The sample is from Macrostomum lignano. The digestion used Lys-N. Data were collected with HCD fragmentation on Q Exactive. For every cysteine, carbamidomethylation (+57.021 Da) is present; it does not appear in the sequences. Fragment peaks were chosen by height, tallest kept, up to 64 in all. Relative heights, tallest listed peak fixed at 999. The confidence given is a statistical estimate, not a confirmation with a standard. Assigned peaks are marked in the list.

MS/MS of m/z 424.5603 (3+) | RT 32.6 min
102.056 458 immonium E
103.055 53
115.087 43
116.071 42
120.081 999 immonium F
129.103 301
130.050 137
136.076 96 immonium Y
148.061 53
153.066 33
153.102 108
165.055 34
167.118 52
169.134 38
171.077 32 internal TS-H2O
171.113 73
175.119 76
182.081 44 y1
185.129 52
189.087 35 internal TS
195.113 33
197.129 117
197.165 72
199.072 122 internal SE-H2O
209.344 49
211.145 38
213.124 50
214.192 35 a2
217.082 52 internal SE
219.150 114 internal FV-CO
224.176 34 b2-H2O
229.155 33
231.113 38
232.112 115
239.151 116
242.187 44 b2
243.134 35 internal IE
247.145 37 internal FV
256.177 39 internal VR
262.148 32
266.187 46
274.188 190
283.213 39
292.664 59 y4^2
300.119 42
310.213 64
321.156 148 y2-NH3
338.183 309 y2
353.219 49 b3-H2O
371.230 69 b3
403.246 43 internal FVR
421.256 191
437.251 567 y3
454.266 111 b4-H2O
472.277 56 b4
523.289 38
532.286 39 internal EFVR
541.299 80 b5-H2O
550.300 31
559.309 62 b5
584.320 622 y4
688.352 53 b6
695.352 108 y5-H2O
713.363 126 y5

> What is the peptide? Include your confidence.
KIETSEFVRY - 99%